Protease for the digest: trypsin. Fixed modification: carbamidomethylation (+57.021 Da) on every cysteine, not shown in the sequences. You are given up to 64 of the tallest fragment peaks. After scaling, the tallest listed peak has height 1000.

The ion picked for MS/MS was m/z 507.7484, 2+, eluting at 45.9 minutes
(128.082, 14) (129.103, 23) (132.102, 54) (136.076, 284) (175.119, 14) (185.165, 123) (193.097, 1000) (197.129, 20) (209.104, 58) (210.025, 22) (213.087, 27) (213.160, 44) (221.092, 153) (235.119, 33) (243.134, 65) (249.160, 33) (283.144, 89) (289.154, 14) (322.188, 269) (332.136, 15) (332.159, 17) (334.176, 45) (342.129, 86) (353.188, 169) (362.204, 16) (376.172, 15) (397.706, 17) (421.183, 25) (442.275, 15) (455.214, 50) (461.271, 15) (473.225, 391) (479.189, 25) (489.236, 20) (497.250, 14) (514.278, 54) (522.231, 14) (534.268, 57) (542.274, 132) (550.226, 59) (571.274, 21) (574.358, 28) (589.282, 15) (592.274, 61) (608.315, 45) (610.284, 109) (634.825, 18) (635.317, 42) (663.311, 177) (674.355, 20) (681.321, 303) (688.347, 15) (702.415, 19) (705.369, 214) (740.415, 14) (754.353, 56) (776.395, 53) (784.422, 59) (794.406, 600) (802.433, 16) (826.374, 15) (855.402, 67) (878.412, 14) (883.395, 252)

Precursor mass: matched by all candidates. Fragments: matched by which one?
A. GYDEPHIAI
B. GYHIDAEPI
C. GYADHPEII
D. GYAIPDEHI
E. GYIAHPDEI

GYIAHPDEI, labeled E. Number of matched b and y ions: 5 for A, 5 for B, 5 for C, 6 for D and 12 for E.

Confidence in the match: almost certain, 99%
Peak annotations: y1 132.10; imm Y 136.08; a2 193.10; int AH 209.10; int PD 213.09; b2 221.09; int HP 235.12; y2-H2O 243.13; int IAH 322.19; y6-H2O++ 332.16; b3 334.18; int PDE 342.13; y3 376.17; y7++ 397.71; int AHPD 421.18; y4-H2O 455.21; y4 473.23; int HPDE 479.19; a5 514.28; b5 542.27; y5-H2O 592.27; y5 610.28; y6-H2O 663.31; y6 681.32; b7 754.35; y7-H2O 776.40; y7 794.41; a8 855.40; b8 883.40